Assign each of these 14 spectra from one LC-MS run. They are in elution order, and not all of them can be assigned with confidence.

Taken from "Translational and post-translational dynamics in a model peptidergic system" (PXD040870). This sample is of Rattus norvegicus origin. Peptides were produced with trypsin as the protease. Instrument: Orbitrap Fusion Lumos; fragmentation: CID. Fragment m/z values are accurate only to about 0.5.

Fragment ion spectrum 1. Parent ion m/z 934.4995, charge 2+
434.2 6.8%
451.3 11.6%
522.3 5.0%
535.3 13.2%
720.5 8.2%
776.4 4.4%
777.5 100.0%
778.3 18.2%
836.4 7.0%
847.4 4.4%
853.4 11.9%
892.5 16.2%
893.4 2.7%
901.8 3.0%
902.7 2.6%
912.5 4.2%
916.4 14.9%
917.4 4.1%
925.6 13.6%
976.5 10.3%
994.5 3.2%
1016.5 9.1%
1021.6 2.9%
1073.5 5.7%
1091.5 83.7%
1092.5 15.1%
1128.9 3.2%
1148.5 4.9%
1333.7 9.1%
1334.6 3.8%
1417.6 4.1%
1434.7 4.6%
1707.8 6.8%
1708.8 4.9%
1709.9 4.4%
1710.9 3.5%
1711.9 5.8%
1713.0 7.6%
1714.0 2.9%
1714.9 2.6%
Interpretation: [TMTpro]-ETPSQEN[Deamidated]GPTAK[TMTpro] - 0.99
Order not fixed by the main ion series: P3-Q5, P9-T10
Matched peaks:
ion	m/z
y1	451.3
y2	522.3
y4	720.5
y5	777.5
y6	892.5
y7	1021.6
y10	1333.7
y11	1434.7
b2	535.3
b5	847.4
b6	976.5
b7	1091.5
b8	1148.5
b11	1417.6
b7-18	1073.5
prec-18(2+)	925.6
y5 iso1	778.3
y6 iso1	893.4
b7 iso1	1092.5
y10 iso1	1334.6

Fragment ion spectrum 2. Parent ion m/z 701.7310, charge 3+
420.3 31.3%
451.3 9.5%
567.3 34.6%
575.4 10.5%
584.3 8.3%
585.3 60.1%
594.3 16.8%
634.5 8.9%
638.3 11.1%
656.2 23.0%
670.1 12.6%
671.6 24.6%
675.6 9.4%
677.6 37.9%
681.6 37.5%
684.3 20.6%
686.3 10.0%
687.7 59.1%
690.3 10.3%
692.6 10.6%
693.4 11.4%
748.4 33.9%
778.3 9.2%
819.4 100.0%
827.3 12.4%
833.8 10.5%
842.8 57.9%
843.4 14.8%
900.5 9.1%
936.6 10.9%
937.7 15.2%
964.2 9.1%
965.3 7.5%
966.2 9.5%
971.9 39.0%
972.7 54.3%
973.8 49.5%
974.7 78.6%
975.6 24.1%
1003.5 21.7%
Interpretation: not identified

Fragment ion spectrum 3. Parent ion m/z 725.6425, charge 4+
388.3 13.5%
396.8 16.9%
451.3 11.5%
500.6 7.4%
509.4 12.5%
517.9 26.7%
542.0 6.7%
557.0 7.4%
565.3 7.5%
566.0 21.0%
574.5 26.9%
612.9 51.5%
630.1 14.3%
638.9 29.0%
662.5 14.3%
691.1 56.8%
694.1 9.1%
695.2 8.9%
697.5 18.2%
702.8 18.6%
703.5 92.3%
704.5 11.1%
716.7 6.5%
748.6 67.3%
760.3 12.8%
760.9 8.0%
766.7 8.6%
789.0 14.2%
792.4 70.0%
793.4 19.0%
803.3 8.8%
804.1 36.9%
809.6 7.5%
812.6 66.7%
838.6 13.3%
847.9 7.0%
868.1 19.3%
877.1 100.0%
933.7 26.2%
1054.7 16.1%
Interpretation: NDEDQK[TMTpro]IEQDGVK[TMTpro]PEDK[TMTpro] - 0.99
Order not fixed by the main ion series: N1-E3, Q5-K6, P14-D16
Matched peaks:
ion	m/z
y1	451.3
y4	792.4
y4(2+)	396.8
y5(2+)	612.9
y6(2+)	662.5
y7(2+)	691.1
y8(2+)	748.6
y9(2+)	812.6
y9(3+)	542.0
y10(2+)	877.1
y11(2+)	933.7
y13(3+)	809.6
y14(3+)	847.9
b6(2+)	517.9
b7(2+)	574.5
b8(2+)	638.9
b9(2+)	702.8
b10(2+)	760.3
b11(2+)	789.0
b12(2+)	838.6
b13(2+)	1054.7
y10-18(2+)	868.1
b8-18(2+)	630.1
b9-18(2+)	694.1
y4 iso1	793.4

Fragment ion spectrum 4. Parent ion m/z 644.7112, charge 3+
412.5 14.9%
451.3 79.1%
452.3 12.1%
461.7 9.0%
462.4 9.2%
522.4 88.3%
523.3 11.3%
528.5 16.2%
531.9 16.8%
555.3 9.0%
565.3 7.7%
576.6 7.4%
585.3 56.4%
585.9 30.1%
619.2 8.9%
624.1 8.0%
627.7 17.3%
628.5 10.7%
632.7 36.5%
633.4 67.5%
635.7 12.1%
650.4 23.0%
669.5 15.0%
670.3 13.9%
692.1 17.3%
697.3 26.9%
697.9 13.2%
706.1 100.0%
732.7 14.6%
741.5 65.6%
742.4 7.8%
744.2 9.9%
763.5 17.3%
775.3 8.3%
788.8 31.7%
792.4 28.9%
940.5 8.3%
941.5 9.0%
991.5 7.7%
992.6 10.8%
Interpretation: [TMTpro]-HLNATVN[Deamidated]NLQAK[TMTpro] - 0.60; alternatively [TMTpro]-HLNATVNN[Deamidated]LQAK[TMTpro] - 0.15; alternatively [TMTpro]-HLN[Deamidated]ATVNNLQAK[TMTpro] - 0.15
Matched peaks, assuming the first:
ion	m/z
y1	451.3
y2	522.4
y3	650.4
y4	763.5
y6	992.6
y9(2+)	632.7
b2	555.3
b3	669.5
b6	940.5
b7(2+)	528.5
b8(2+)	585.3
b10(2+)	706.1
b11(2+)	741.5
y1 iso1	452.3
y2 iso1	523.3

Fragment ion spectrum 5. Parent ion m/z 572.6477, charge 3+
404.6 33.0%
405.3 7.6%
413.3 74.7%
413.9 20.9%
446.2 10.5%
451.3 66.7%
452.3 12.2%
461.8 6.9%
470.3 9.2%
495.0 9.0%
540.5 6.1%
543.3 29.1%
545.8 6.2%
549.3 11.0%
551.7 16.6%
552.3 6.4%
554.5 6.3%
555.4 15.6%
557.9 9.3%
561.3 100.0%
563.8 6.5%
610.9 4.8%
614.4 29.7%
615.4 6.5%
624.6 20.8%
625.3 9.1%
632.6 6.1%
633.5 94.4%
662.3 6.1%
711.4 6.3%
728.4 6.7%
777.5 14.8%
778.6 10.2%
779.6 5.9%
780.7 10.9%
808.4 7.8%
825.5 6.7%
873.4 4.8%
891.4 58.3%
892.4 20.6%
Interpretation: [TMTpro]-PM[Oxidation]IDNPNYK[TMTpro] - 0.80; alternatively [TMTpro]-P[Oxidation]MIDNPNYK[TMTpro] - 0.20
Matched peaks, assuming the first:
ion	m/z
y1	451.3
y2	614.4
y3	728.4
y4	825.5
y4(2+)	413.3
y5(2+)	470.3
b2	549.3
b3	662.3
b4	777.5
b5	891.4
b5(2+)	446.2
b6(2+)	495.0
b7(2+)	551.7
b8(2+)	633.5
y3-17	711.4
b5-18	873.4
y1 iso1	452.3
y2 iso1	615.4
b5 iso1	892.4

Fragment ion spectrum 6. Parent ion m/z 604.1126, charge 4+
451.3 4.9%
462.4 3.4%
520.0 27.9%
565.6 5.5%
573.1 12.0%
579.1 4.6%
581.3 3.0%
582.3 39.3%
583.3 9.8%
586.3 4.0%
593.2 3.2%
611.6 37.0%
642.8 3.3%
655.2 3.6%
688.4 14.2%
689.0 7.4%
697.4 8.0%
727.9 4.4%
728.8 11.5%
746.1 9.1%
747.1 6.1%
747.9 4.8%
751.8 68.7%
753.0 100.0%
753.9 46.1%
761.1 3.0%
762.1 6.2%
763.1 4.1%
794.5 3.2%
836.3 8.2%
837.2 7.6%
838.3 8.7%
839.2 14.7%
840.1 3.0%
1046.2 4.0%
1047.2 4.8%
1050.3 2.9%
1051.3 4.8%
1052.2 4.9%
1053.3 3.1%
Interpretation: [TMTpro]-K[TMTpro]GEDFVK[TMTpro]N[Deamidated]MK[TMTpro] - 0.98
Order not fixed by the main ion series: F5-K7
Matched peaks:
ion	m/z
y1	451.3
y2	582.3
y3	697.4
y6(2+)	688.4
y7(2+)	746.1
y9(2+)	839.2
b2	794.5
b3(2+)	462.4
b4(2+)	520.0
b7(3+)	573.1
b8(3+)	611.6
y2 iso1	583.3

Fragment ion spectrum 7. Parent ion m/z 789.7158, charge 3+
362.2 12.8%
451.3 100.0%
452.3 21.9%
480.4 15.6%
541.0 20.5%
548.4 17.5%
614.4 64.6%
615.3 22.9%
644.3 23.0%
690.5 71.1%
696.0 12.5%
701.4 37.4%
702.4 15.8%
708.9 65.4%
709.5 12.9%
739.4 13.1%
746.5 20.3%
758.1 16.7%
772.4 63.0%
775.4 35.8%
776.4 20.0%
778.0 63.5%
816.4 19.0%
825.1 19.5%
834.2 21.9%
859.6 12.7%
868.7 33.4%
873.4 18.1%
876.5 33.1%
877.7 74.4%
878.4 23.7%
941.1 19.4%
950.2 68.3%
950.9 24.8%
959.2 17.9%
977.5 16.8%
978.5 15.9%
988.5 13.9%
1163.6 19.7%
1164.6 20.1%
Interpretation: [TMTpro]-GPGQMTTN[Deamidated]ADTDGDSYK[TMTpro] - 0.95
Order not fixed by the main ion series: P2-Q4, N8-A9, D10-T11
Matched peaks:
ion	m/z
y1	451.3
y2	614.4
y3	701.4
y4	816.4
y5	873.4
y6	988.5
y10(2+)	696.0
y11(2+)	746.5
b1	362.2
b4	644.3
b5	775.4
b6	876.5
b7	977.5
b9	1163.6
b11(2+)	690.5
b14(2+)	834.2
b15(2+)	877.7
b16(2+)	959.2
y1 iso1	452.3
y2 iso1	615.3
y3 iso1	702.4

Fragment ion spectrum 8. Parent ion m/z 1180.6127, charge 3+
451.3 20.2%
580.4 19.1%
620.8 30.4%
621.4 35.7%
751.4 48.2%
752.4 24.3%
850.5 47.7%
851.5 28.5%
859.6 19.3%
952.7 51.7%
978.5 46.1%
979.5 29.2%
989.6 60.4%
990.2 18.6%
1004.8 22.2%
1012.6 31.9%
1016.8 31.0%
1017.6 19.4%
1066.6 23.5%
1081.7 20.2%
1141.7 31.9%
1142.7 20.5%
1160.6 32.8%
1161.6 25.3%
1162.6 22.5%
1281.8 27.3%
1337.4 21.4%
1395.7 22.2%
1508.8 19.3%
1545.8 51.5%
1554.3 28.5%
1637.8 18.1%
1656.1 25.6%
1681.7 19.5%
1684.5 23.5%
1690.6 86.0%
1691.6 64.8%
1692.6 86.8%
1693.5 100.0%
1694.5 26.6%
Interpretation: [TMTpro]-ESTEVQSLSLEEGEMETDVEK[TMTpro]EK[TMTpro] as its M+1 isotope - 0.85
Order not fixed by the main ion series: E1-E4, S7-E11, E12-D18
Matched peaks:
ion	m/z
y1	451.3
y2	580.4
y3	1012.6
y4	1141.7
y5(2+)	620.8
y12(2+)	1016.8
b4	751.4
b5	850.5
b6	978.5
b8-18	1160.6
b4 iso1	752.4
b5 iso1	851.5
b6 iso1	979.5
y4 iso1	1142.7

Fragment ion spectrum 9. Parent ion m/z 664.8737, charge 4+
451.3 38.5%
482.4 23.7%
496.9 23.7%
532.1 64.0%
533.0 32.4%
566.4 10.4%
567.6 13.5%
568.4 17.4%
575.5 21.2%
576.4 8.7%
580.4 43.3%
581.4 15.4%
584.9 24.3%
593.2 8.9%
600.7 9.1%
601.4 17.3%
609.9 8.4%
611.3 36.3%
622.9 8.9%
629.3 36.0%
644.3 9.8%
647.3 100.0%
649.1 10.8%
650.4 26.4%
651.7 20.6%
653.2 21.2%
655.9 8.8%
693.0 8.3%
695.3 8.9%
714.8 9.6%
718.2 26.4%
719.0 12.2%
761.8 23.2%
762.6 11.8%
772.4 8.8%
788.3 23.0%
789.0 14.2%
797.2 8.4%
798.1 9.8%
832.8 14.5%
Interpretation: [TMTpro]-ISTATNAVSSVVSAAPDTVEK[TMTpro] as its M+1 isotope - 0.90
Order not fixed by the main ion series: I1-V12, P16-V19
Matched peaks:
ion	m/z
y1	451.3
y2	580.4
y9(2+)	611.3
b12(2+)	718.2
b13(2+)	761.8
b15(2+)	832.8
y2 iso1	581.4

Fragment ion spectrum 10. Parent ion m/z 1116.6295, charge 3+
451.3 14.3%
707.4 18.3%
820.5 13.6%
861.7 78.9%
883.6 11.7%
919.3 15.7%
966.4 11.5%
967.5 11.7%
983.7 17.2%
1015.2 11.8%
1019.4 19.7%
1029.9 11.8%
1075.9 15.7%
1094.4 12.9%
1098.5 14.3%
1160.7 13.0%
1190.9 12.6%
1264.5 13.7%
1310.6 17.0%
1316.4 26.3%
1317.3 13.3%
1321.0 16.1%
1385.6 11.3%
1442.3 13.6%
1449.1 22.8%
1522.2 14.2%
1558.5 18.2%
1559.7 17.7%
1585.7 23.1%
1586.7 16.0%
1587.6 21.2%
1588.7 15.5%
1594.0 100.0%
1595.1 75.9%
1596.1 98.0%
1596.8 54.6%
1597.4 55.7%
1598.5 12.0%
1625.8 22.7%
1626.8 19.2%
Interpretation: [TMTpro]-C[Carbamidomethyl]LELFTELAEDK[TMTpro]ENYK[TMTpro]K[TMTpro] as its M+1 isotope - 0.98
Order not fixed by the main ion series: T6-E7, N14-Y15
Matched peaks:
ion	m/z
y1	451.3
y2	883.6
y4	1160.7
y6(2+)	861.7
y7(2+)	919.3
y8(2+)	983.7
y9(2+)	1019.4
y10(2+)	1075.9
y12(2+)	1190.9
y13(2+)	1264.5
y14(2+)	1321.0
y15(2+)	1385.6
y16(2+)	1442.3
b3	707.4
b4	820.5
b5	967.5
b8	1310.6
b11	1625.8
b12(2+)	1029.9
b13(2+)	1094.4
b16(2+)	1449.1
b16(3+)	966.4
b11 iso1	1626.8

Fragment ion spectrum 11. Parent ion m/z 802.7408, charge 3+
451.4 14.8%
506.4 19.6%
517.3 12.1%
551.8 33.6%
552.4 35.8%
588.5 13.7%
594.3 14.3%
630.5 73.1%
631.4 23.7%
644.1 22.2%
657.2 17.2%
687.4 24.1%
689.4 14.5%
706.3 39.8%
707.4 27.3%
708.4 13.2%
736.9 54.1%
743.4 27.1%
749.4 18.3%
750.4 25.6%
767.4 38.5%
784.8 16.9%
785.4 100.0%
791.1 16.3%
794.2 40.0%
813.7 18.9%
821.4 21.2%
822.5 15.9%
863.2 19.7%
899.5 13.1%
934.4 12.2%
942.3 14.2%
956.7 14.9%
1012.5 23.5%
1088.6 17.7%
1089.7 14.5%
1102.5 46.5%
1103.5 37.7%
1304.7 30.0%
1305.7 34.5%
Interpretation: [TMTpro]-LVLPMDDSEPALN[Deamidated]SLDDTR - 0.90
Order not fixed by the main ion series: L1-V2, P4-D7, P10-A11, S14-R19
Matched peaks:
ion	m/z
y6	706.3
y7	821.4
y8	934.4
y10	1102.5
y10(2+)	551.8
b2	517.3
b3	630.5
b7	1088.6
b8(2+)	588.5
b9	1304.7
b11(2+)	736.9
y6-17	689.4
b9-18(2+)	644.1
b3 iso1	631.4
b7 iso1	1089.7
y10 iso1	1103.5

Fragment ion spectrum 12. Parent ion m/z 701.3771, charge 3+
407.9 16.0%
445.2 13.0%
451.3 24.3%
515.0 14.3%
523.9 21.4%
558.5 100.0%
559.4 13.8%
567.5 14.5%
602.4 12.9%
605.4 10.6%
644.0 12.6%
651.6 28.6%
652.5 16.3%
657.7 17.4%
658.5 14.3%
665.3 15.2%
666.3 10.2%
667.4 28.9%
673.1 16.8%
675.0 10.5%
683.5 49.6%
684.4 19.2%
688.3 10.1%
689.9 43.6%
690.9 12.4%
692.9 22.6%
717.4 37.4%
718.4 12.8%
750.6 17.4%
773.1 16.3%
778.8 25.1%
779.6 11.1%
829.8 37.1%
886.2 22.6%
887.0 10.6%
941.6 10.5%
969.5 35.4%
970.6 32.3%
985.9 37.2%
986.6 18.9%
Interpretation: [TMTpro]-SPLDPMTSPGSGLILQAN - 0.90
Cleavage: one end was not made by the enzyme
Order not fixed by the main ion series: S1-L3, P5-S8, P9-L13, Q16-A17
Matched peaks:
ion	m/z
y4	445.2
y5	558.5
y10	969.5
b3	602.4
b4	717.4
b13(2+)	773.1
b14(2+)	829.8
b15(2+)	886.2
b17(2+)	985.9
y5 iso1	559.4
b4 iso1	718.4

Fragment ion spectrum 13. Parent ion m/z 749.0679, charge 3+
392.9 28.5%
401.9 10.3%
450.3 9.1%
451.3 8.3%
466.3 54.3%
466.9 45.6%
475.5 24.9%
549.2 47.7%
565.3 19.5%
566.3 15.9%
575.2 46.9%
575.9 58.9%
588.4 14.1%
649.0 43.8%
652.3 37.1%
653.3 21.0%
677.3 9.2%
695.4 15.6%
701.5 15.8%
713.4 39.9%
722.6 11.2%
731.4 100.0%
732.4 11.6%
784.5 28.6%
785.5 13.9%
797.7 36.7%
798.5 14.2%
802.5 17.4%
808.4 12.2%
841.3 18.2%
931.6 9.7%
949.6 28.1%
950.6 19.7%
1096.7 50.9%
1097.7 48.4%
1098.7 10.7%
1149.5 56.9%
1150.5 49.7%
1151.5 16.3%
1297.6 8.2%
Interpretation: [TMTpro]-IAVLTFFPEN[Deamidated]GVSDFQR - 0.95
Order not fixed by the main ion series: I1-V3, P8-N10, G11-V12, F15-R17
Matched peaks:
ion	m/z
y3	450.3
y4	565.3
y5	652.3
y7	808.4
y10	1149.5
y10(2+)	575.2
y11(2+)	649.0
y12(2+)	722.6
b3	588.4
b4	701.5
b5	802.5
b5(2+)	401.9
b6	949.6
b6(2+)	475.5
b7	1096.7
b12(2+)	797.7
b13(2+)	841.3
b5-18	784.5
b6-18	931.6
y5 iso1	653.3
b5-18 iso1	785.5
b6 iso1	950.6
y10 iso1	1150.5

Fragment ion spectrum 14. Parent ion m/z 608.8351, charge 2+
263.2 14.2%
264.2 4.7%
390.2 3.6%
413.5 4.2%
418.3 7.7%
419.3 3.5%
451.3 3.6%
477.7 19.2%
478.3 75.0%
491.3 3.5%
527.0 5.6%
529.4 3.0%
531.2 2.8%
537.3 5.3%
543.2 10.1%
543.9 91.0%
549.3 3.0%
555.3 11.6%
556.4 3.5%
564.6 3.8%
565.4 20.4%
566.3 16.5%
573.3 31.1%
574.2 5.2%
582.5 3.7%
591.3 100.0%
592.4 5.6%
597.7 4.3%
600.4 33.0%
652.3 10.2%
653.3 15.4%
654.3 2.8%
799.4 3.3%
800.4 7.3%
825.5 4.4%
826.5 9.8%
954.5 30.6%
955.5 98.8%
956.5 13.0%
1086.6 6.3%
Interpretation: [TMTpro]-IFPYEML - 0.99
Cleavage: one end was not made by the enzyme
Order not fixed by the main ion series: M6-L7
Matched peaks:
ion	m/z
y2	263.2
y4	555.3
y5	652.3
y6	799.4
b1	418.3
b2	565.4
b4	825.5
b5	954.5
a1	390.2
y4 iso1	556.4